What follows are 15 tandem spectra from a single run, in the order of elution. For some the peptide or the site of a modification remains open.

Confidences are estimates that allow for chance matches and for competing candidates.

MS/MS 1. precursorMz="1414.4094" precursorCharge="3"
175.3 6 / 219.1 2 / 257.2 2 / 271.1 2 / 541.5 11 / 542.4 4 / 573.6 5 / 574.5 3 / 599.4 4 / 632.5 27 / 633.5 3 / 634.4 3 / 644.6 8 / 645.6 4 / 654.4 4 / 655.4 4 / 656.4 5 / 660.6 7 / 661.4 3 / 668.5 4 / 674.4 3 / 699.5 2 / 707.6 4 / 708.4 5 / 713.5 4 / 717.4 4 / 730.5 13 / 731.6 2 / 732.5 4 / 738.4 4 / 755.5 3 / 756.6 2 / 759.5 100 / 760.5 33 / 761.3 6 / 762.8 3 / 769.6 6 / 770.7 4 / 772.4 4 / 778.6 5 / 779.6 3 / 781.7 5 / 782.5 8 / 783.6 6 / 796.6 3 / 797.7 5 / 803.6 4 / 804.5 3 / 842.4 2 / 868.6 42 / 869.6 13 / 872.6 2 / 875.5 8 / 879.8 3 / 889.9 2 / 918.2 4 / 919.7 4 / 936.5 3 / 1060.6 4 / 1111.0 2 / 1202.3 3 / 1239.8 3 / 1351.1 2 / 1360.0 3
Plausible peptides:
* LWWSADLNSSKAHQAINLKTGQISAPTSTSLQAC[+57.0215]LVNAR picked at isotope +3 (toss-up, 45%)
* VNGTGINEGGLKVGDGTVILAQKPDENGRVQAFSSVNISSGR (long shot, 15%)
The evidence is split between these peptides.
Precursor neutral mass: 4240.206 Da (M+3 peak)
Marked peaks (first sequence): [(759.5, "b(6)"), (760.5, "b(6) isotope"), (644.6, "b(5)"), (175.3, "y(1)"), (573.6, "b(4)"), (803.6, "y(7)"), (645.6, "b(5) isotope"), (732.5, "y(6)"), (1360.0, "b(12)")]

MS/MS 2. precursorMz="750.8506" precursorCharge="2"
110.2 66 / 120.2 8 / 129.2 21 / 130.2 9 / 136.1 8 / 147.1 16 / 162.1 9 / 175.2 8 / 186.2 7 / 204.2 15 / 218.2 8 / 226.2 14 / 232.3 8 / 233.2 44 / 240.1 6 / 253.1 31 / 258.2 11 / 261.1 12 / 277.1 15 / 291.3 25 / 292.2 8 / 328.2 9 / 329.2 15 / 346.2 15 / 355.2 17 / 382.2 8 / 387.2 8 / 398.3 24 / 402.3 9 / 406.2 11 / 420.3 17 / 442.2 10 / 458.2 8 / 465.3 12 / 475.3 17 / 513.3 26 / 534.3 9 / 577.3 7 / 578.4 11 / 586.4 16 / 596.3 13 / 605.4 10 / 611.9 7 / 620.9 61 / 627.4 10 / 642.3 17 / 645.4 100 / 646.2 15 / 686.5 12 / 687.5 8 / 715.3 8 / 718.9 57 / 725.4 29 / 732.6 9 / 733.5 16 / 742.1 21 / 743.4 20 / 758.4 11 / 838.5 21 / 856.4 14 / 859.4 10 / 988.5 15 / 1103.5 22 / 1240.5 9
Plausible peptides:
* [+26.0157]-AYHDETLPQESGK (likely, 70%)
Precursor neutral mass: 1499.687 Da
Marked peaks: [(645.4, "y(6)"), (110.2, "imm(H)"), (620.9, "y(11)++"), (233.2, "a(2)"), (725.4, "b(6)-H2O"), (513.3, "b(4)"), (291.3, "y(3)"), (398.3, "b(3)"), (1103.5, "y(10)"), (838.5, "b(7)-H2O"), (129.2, "y(1)-H2O"), (742.1, "p-H2O++"), (743.4, "b(6)"), (420.3, "y(4)"), (642.3, "b(5)"), (147.1, "y(1)"), (988.5, "y(9)"), (646.2, "y(6) isotope"), (204.2, "y(2)"), (856.4, "b(7)"), (261.1, "b(2)"), (758.4, "y(7)"), (859.4, "y(8)"), (402.3, "y(4)-H2O"), (136.1, "imm(Y)"), (186.2, "y(2)-H2O"), (611.9, "y(11)-H2O++")]

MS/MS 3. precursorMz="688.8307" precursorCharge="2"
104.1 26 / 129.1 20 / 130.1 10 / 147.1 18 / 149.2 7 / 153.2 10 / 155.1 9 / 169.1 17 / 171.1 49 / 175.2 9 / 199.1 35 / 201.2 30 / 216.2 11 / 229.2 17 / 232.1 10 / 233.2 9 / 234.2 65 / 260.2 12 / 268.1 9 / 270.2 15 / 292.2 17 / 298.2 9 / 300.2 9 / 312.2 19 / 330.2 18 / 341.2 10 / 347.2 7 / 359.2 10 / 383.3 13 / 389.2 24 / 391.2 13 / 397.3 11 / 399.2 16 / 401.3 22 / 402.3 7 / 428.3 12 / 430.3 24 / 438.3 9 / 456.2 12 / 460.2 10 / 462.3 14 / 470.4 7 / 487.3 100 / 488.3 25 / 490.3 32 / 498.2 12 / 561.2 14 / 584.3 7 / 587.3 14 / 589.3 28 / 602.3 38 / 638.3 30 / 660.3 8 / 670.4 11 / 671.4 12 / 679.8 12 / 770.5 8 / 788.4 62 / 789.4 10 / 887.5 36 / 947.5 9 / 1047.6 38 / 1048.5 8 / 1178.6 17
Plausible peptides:
* TPMC[+57.0215]VVSN[+0.9840]GPVSK (near certain, 98%)
Share of listed intensity explained: 65%
Precursor neutral mass: 1375.647 Da
Marked peaks: [(487.3, "y(5)"), (234.2, "y(2)"), (788.4, "y(8)"), (171.1, "a(2)"), (602.3, "y(6)"), (1047.6, "y(10)"), (887.5, "y(9)"), (199.1, "b(2)"), (490.3, "b(4)"), (638.3, "y(12)++"), (589.3, "b(5)"), (104.1, "imm(M)"), (488.3, "y(5) isotope"), (430.3, "y(4)"), (129.1, "y(1)-H2O"), (312.2, "b(3)-H2O"), (147.1, "y(1)"), (330.2, "b(3)"), (1178.6, "y(11)"), (462.3, "a(4)"), (561.2, "a(5)"), (679.8, "p-H2O++"), (670.4, "b(6)-H2O"), (216.2, "y(2)-H2O"), (789.4, "y(8) isotope"), (947.5, "b(9)"), (1048.5, "y(10) isotope"), (770.5, "y(8)-H2O"), (470.4, "y(5)-NH3"), (584.3, "y(6)-H2O")]

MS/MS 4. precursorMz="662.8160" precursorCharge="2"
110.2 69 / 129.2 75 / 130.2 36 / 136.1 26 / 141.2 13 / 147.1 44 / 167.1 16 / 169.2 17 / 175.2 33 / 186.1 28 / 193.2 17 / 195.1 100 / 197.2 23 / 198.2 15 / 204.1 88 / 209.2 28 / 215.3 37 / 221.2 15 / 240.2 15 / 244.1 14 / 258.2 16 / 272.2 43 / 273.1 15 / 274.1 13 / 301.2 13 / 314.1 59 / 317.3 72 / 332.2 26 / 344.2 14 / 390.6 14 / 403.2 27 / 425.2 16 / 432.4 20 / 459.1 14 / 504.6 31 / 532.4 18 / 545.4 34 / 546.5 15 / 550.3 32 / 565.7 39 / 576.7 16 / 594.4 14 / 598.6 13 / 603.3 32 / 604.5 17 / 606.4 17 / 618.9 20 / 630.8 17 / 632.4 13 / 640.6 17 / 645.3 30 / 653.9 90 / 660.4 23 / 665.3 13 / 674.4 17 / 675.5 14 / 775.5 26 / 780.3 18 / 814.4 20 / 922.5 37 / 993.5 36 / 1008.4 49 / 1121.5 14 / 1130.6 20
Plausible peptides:
* HGHAFN[+0.9840]DLDLGK (near certain, 99%)
Share of listed intensity explained: 56%
Precursor neutral mass: 1323.617 Da
Marked peaks: [(195.1, "b(2)"), (653.9, "p-H2O++"), (204.1, "y(2)"), (129.2, "y(1)-H2O"), (317.3, "y(3)"), (314.1, "b(3)-H2O"), (1008.4, "b(9)"), (147.1, "y(1)"), (565.7, "y(10)++"), (922.5, "y(8)"), (993.5, "y(9)"), (545.4, "y(5)"), (550.3, "b(5)"), (186.1, "y(2)-H2O"), (403.2, "b(4)"), (775.5, "y(7)"), (332.2, "b(3)"), (660.4, "y(6)"), (1130.6, "y(10)"), (432.4, "y(4)"), (780.3, "b(7)"), (167.1, "a(2)"), (546.5, "y(5) isotope"), (1121.5, "b(10)"), (594.4, "y(11)++"), (665.3, "b(6)")]

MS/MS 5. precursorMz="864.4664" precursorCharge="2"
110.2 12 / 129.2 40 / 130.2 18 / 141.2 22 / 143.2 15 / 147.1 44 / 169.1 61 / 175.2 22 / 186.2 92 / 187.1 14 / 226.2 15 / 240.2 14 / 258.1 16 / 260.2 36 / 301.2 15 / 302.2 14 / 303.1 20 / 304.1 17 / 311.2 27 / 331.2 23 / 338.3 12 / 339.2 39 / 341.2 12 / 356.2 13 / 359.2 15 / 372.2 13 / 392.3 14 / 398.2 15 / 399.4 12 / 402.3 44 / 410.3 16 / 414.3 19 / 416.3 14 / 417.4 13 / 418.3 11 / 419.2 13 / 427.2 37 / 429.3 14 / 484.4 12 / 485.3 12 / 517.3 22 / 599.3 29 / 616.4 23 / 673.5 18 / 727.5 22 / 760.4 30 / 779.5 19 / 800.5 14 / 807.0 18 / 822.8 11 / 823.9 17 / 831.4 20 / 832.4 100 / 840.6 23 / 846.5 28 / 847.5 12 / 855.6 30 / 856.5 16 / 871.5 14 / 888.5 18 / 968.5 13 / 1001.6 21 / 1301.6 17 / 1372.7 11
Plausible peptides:
* GLK[+57.0215]AGDQIQSGVDAAIK (likely, 70%)
Precursor neutral mass: 1726.918 Da
Marked peaks: [(147.1, "y(1)"), (402.3, "y(4)"), (129.2, "y(1)-H2O"), (339.2, "b(3)-NH3"), (427.2, "b(4)"), (260.2, "y(2)"), (760.4, "y(8)"), (855.6, "p-H2O++"), (599.3, "b(6)"), (331.2, "y(3)"), (616.4, "y(6)"), (840.6, "b(8)"), (517.3, "y(5)"), (727.5, "b(7)"), (1001.6, "y(10)"), (779.5, "y(15)++"), (888.5, "y(9)"), (673.5, "y(7)"), (1301.6, "y(13)"), (410.3, "b(4)-NH3"), (143.2, "a(2)"), (871.5, "y(9)-NH3"), (356.2, "b(3)"), (968.5, "b(9)"), (484.4, "b(5)"), (338.3, "b(3)-H2O"), (1372.7, "y(14)")]

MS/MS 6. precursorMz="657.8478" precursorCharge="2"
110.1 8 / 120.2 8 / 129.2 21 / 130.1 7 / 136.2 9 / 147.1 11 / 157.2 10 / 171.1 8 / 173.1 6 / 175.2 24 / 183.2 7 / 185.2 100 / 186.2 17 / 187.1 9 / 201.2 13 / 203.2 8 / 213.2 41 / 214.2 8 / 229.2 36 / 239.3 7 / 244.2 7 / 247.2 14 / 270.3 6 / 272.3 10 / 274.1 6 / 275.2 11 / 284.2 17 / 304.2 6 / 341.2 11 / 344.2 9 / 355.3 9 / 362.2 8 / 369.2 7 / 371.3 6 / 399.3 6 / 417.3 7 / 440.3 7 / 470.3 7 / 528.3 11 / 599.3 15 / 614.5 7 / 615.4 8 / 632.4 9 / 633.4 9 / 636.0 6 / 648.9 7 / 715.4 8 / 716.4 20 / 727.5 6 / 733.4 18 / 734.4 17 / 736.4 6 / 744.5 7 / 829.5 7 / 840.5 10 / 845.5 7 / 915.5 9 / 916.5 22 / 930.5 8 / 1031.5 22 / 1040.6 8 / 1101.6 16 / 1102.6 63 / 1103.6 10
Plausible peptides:
* LVADSITSQ[-17.0265]LER (toss-up, 60%)
Precursor neutral mass: 1313.681 Da
Marked peaks: [(185.2, "a(2)"), (1102.6, "y(10)"), (213.2, "b(2)"), (175.2, "y(1)"), (1031.5, "y(9)"), (916.5, "y(8)"), (716.4, "y(6)"), (284.2, "b(3)"), (599.3, "b(6)"), (528.3, "y(4)"), (1103.6, "y(10) isotope"), (157.2, "y(1)-H2O"), (615.4, "y(5)"), (829.5, "y(7)"), (417.3, "y(3)"), (648.9, "p-H2O++"), (304.2, "y(2)"), (371.3, "a(4)")]

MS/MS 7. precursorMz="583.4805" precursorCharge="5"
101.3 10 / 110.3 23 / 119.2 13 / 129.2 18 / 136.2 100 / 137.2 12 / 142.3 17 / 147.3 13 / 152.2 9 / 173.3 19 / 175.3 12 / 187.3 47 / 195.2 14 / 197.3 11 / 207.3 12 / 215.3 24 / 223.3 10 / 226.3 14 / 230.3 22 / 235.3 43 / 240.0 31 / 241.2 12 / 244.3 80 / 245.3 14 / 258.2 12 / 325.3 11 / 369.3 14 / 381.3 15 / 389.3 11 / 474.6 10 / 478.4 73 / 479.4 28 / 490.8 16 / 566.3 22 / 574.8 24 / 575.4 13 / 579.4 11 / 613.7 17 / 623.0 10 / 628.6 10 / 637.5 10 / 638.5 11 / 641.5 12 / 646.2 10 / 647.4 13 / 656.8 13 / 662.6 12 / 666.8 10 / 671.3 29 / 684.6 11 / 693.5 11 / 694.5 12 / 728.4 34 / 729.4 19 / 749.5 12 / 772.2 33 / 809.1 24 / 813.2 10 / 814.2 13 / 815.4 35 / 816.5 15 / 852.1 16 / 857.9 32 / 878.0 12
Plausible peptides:
* LTQEQMDNFRQEVHGNGLSSYPHPK picked at isotope +1 (likely, 80%)
* LTEEQMDNFRQEVHGNGLSSYPHPK (long shot, 5%)
The evidence is split between these peptides.
Precursor neutral mass: 2912.366 Da (M+1 peak)
Marked peaks (first sequence): [(136.2, "imm(Y)"), (244.3, "y(2)"), (478.4, "y(4)"), (187.3, "a(2)"), (815.4, "y(7)"), (728.4, "y(6)"), (240.0, "y(4)++"), (479.4, "y(4) isotope"), (215.3, "b(2)"), (110.3, "imm(H)"), (729.4, "y(6) isotope"), (129.2, "y(1)-H2O"), (816.5, "y(7) isotope"), (381.3, "y(3)"), (226.3, "y(2)-H2O"), (147.3, "y(1)"), (647.4, "y(12)++"), (641.5, "y(5)"), (197.3, "b(2)-H2O"), (325.3, "b(3)-H2O")]

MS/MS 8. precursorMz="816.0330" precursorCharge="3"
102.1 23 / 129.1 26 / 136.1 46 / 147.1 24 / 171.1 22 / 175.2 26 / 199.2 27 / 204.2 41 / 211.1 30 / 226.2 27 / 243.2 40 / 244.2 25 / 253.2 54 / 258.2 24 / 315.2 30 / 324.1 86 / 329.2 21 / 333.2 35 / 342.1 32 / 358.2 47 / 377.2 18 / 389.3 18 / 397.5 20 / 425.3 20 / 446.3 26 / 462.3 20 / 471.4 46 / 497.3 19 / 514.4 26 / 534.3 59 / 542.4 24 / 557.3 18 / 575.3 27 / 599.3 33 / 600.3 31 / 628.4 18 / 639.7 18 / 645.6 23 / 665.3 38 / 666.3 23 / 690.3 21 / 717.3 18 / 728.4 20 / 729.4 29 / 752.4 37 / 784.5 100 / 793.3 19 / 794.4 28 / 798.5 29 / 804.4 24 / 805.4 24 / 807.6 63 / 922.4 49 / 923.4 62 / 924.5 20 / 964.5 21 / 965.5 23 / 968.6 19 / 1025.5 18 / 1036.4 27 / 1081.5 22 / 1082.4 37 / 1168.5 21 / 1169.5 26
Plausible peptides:
* DHAPLMQ[+0.9840]EINQSGGYNDEIEGK (likely, 65%)
* DHAPLMQEINQSGGYN[+0.9840]DEIEGK (long shot, 25%)
The doubt is over which residue is modified.
Precursor neutral mass: 2445.077 Da
Marked peaks (first sequence): [(324.1, "b(3)"), (923.4, "b(8)"), (534.3, "b(5)"), (253.2, "b(2)"), (136.1, "imm(Y)"), (204.2, "y(2)"), (665.3, "b(6)"), (333.2, "y(3)"), (211.1, "b(4)++"), (315.2, "y(3)-H2O"), (794.4, "b(7)"), (575.3, "y(5)"), (1036.4, "b(9)"), (446.3, "y(4)"), (129.1, "y(1)-H2O"), (804.4, "y(7)"), (147.1, "y(1)"), (1081.5, "y(10)"), (1168.5, "y(11)"), (690.3, "y(6)"), (924.5, "b(8) isotope"), (462.3, "b(8)++"), (639.7, "b(11)++ or y(12)-H2O++"), (557.3, "y(5)-H2O")]

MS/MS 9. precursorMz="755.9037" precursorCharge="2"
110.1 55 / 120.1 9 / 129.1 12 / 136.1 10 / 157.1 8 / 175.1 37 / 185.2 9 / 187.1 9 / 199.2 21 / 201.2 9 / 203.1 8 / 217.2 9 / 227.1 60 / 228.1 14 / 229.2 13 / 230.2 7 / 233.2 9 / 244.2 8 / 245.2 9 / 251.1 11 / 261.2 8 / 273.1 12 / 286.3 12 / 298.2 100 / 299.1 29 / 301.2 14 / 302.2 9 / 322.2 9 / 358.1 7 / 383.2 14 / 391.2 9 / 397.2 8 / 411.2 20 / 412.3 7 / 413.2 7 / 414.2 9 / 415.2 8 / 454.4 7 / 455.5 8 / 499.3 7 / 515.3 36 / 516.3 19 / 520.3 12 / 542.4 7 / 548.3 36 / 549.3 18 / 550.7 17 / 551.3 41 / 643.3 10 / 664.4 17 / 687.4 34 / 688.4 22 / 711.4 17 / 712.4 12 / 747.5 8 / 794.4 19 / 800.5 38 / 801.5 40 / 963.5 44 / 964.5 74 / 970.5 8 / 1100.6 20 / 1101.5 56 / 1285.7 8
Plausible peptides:
* [+26.0157]-AEAIHYIGDLVQR (very likely, 85%)
Share of listed intensity explained: 48%
Precursor neutral mass: 1509.793 Da
Marked peaks: [(298.2, "b(3)"), (227.1, "b(2)"), (110.1, "imm(H)"), (963.5, "y(8)"), (800.5, "y(7)"), (175.1, "y(1)"), (515.3, "y(4)"), (548.3, "b(5)"), (687.4, "y(6)"), (199.2, "a(2)"), (411.2, "b(4)"), (1100.6, "y(9)"), (711.4, "b(6)"), (383.2, "a(4)"), (286.3, "y(2)-NH3"), (520.3, "a(5)"), (643.3, "y(11)++"), (136.1, "imm(Y)"), (157.1, "y(1)-H2O"), (412.3, "b(4) isotope")]

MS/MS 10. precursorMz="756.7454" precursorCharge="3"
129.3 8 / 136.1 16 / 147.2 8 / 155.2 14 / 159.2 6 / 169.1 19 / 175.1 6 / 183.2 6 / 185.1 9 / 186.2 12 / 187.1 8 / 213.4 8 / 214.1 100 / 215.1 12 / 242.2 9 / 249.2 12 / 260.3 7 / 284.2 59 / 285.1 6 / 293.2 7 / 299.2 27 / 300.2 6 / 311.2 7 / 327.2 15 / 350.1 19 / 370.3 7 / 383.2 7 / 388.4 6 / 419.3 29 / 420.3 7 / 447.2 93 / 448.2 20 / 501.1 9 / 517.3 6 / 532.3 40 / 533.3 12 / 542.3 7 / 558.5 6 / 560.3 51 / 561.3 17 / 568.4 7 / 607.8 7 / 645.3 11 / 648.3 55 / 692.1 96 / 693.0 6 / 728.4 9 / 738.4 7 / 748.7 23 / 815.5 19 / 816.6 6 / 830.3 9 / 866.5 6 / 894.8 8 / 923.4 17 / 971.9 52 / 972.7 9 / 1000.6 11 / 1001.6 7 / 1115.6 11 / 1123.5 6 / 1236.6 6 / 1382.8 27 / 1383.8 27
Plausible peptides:
* GGVIPGEYIPAVDK[+57.0215]GIQEQLK (likely, 75%)
Precursor neutral mass: 2267.214 Da
Marked peaks: [(214.1, "b(3)"), (692.1, "y(12)++"), (648.3, "y(17)+++"), (971.9, "y(17)++"), (1383.8, "y(12) isotope"), (299.2, "a(4)"), (1382.8, "y(12)"), (748.7, "y(13)++"), (815.5, "y(7)"), (923.4, "y(16)++"), (136.1, "imm(Y)"), (327.2, "b(4)"), (186.2, "a(3)"), (1115.6, "y(9)"), (1000.6, "y(8)"), (645.3, "y(5)"), (242.2, "y(2)-H2O"), (830.3, "y(14)++"), (501.1, "y(8)++"), (147.2, "y(1)"), (129.3, "y(1)-H2O"), (894.8, "y(15)++"), (260.3, "y(2)"), (568.4, "b(12)-H2O++"), (370.3, "y(3)-H2O"), (1001.6, "y(8) isotope"), (607.8, "y(10)++"), (816.6, "y(7) isotope"), (517.3, "y(4)"), (388.4, "y(3)"), (558.5, "y(9)++")]

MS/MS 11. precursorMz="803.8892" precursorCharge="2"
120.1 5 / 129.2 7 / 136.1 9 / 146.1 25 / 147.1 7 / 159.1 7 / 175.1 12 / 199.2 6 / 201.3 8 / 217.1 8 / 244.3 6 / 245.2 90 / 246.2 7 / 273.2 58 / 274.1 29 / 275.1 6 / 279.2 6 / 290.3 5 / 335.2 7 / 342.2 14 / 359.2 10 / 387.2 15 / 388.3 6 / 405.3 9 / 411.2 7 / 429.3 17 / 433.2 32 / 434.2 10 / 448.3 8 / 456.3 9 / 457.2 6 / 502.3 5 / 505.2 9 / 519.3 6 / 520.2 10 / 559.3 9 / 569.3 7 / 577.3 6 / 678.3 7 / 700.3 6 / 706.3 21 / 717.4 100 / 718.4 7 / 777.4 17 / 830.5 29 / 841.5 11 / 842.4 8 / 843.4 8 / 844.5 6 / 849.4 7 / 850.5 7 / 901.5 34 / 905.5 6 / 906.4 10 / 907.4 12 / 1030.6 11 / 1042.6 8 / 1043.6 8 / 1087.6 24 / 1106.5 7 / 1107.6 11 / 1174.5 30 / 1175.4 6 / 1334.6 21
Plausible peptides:
* [+26.0157]-VFC[+57.0215]SGEALPTALC[+57.0215]R (very likely, 85%)
Share of listed intensity explained: 62%
Precursor neutral mass: 1605.764 Da
Marked peaks: [(717.4, "y(6)"), (245.2, "a(2)"), (273.2, "b(2)"), (901.5, "y(8)"), (433.2, "b(3)"), (1174.5, "y(11)"), (830.5, "y(7)"), (1087.6, "y(10)"), (706.3, "b(6)"), (1334.6, "y(12)"), (777.4, "b(7)"), (175.1, "y(1)"), (1030.6, "y(9)"), (434.2, "b(3) isotope"), (520.2, "b(4)"), (559.3, "b(5)-H2O"), (405.3, "a(3)"), (448.3, "y(3)"), (678.3, "a(6)"), (335.2, "y(2)"), (718.4, "y(6) isotope"), (700.3, "y(6)-NH3"), (519.3, "y(4)"), (577.3, "b(5)"), (1175.4, "y(11) isotope"), (120.1, "imm(F)")]

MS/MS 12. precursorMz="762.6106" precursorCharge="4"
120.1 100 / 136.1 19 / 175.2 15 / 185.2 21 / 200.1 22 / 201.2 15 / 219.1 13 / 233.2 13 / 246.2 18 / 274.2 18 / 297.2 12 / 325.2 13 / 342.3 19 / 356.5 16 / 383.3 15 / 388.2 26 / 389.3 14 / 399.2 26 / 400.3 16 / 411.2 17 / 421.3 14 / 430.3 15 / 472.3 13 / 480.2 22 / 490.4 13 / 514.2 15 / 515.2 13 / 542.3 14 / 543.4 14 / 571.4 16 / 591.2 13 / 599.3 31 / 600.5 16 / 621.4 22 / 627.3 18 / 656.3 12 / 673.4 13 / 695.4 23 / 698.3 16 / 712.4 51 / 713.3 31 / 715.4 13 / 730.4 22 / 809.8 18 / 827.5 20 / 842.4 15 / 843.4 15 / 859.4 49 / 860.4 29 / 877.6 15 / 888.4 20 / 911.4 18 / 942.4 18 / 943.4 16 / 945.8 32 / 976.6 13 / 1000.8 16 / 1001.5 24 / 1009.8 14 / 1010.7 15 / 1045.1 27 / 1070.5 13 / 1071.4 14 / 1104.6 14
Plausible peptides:
* C[+57.0215]LNPGGIFVAQN[+0.9840]GVC[+57.0215]FLQQDEALDSHR picked at isotope +1 (likely, 80%)
Precursor neutral mass: 3046.413 Da (M+1 peak)
Marked peaks: [(120.1, "imm(F)"), (712.4, "b(7)"), (859.4, "b(8) or y(14)++"), (945.8, "y(16)++"), (599.3, "b(6)"), (713.3, "b(7) isotope"), (1045.1, "y(18)++"), (388.2, "b(3)"), (399.2, "y(3)"), (695.4, "b(7)-NH3"), (200.1, "y(3)++"), (827.5, "y(7)"), (888.4, "y(15)++"), (809.8, "y(13)++"), (942.4, "y(8)"), (246.2, "a(2)"), (274.2, "b(2)"), (627.3, "y(5)"), (698.3, "y(6)"), (600.5, "b(6) isotope"), (514.2, "y(4)"), (175.2, "y(1)"), (842.4, "b(8)-NH3"), (1009.8, "y(17)++"), (542.3, "b(5)"), (1070.5, "y(9)"), (656.3, "y(11)++ or b(13)-H2O++")]

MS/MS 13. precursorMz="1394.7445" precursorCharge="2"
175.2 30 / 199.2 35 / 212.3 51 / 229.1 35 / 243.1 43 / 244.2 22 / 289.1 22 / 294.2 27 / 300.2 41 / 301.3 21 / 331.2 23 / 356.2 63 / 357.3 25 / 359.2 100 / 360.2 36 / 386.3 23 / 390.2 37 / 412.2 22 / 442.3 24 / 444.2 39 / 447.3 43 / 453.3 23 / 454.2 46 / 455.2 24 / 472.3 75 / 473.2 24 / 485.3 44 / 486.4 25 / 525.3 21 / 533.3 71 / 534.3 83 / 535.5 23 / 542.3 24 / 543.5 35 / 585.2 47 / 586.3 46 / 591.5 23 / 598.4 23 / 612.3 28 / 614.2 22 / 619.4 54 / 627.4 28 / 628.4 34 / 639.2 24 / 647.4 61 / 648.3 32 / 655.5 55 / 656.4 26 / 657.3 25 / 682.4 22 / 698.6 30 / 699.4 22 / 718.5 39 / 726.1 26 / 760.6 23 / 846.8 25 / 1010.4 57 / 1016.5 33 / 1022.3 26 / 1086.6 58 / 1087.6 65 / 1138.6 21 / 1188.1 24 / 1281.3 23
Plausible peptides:
* LLPN[+0.9840]FIFVANIESKDPTQIISGNEK (likely, 75%)
Precursor neutral mass: 2787.474 Da
Marked peaks: [(534.3, "y(5)"), (647.4, "y(6)"), (1086.6, "y(10)"), (447.3, "y(4)"), (390.2, "y(3)"), (199.2, "a(2)"), (1016.5, "b(9)"), (648.3, "y(6) isotope"), (760.6, "y(7)"), (682.4, "b(6)-NH3")]

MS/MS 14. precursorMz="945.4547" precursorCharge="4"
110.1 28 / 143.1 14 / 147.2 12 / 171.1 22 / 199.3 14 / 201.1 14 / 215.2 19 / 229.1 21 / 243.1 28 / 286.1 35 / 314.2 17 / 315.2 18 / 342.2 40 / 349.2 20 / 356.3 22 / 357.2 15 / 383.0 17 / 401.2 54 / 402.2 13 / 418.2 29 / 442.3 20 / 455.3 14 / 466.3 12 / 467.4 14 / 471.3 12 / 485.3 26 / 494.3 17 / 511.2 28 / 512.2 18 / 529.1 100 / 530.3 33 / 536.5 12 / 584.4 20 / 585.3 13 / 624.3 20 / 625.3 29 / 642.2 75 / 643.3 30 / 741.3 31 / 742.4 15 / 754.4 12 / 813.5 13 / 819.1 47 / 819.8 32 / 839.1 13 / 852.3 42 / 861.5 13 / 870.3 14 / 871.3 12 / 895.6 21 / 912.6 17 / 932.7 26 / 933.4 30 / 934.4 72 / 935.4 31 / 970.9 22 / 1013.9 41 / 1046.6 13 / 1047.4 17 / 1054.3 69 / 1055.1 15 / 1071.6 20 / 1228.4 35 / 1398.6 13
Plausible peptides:
* [+26.0157]-SGDDQLVEIIEVPNHPWFVAC[+57.0215]QFHPEFTSTPR (very likely, 85%)
Share of listed intensity explained: 62%
Precursor neutral mass: 3777.790 Da
Marked peaks: [(529.1, "b(5)"), (642.2, "b(6)"), (934.4, "y(8)"), (1054.3, "y(17)++"), (401.2, "b(4)"), (819.1, "y(20)+++"), (852.3, "y(21)+++ or b(8)-H2O"), (1013.9, "y(25)+++"), (1228.4, "y(20)++"), (286.1, "b(3)"), (530.3, "b(5) isotope"), (741.3, "b(7)"), (935.4, "y(8) isotope"), (643.3, "b(6) isotope"), (625.3, "b(6)-NH3"), (511.2, "b(5)-H2O"), (110.1, "imm(H)"), (171.1, "b(2)"), (624.3, "b(6)-H2O"), (1071.6, "y(9)"), (442.3, "y(4)-H2O"), (912.6, "y(15)++"), (383.0, "b(4)-H2O"), (742.4, "b(7) isotope"), (201.1, "b(4)++"), (870.3, "b(8)"), (143.1, "a(2)"), (402.2, "b(4) isotope"), (839.1, "y(14)++"), (1046.6, "y(26)+++"), (1398.6, "y(23)++"), (536.5, "y(9)++")]

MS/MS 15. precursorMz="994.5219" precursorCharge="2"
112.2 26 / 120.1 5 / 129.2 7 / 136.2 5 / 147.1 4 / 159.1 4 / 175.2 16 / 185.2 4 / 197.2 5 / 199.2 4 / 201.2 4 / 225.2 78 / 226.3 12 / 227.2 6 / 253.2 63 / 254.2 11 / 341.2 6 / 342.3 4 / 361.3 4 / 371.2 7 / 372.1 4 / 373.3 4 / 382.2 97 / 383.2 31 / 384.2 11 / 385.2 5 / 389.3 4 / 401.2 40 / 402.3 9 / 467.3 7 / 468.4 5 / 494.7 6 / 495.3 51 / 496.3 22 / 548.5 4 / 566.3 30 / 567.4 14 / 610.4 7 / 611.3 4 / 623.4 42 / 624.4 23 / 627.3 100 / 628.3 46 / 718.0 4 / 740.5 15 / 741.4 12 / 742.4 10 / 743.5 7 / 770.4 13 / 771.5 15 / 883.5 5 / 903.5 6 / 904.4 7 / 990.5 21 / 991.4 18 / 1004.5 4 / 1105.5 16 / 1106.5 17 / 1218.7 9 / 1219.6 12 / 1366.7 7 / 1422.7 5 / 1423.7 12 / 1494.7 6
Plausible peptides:
* [+26.0157]-ILELAGFLDSYIPEPER (toss-up, 45%)
* [+26.0157]-IIELAGFLDSYIPEPER (toss-up, 45%)
Leucine and isoleucine cannot be told apart here.
Precursor neutral mass: 1987.029 Da
Marked peaks (first sequence): [(627.3, "y(5)"), (382.2, "b(3)"), (225.2, "a(2)"), (253.2, "b(2)"), (495.3, "b(4)"), (628.3, "y(5) isotope"), (623.4, "b(6)"), (401.2, "y(3)"), (383.2, "b(3) isotope"), (566.3, "b(5)"), (112.2, "a(1)"), (624.4, "b(6) isotope"), (496.3, "b(4) isotope"), (990.5, "y(8)"), (1105.5, "y(9)"), (175.2, "y(1)"), (740.5, "y(6)"), (567.4, "b(5) isotope"), (770.4, "b(7)"), (1218.7, "y(10)"), (402.3, "y(3) isotope"), (467.3, "a(4)"), (903.5, "y(7)"), (120.1, "imm(F)"), (136.2, "imm(Y)"), (883.5, "b(8)"), (1422.7, "y(12)")]

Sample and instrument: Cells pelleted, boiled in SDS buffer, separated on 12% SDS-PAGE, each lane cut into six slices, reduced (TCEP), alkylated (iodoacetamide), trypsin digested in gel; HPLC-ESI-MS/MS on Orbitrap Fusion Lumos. Sample conditions: organism: Salmonella enterica serovar Typhimurium; material: cells; medium: M9CA medium with glucose. Digestion was done with trypsin. The mass spectrometer used for acquisition was Orbitrap Fusion Lumos. Low-resolution MS/MS; allow 0.5 m/z on fragment masses.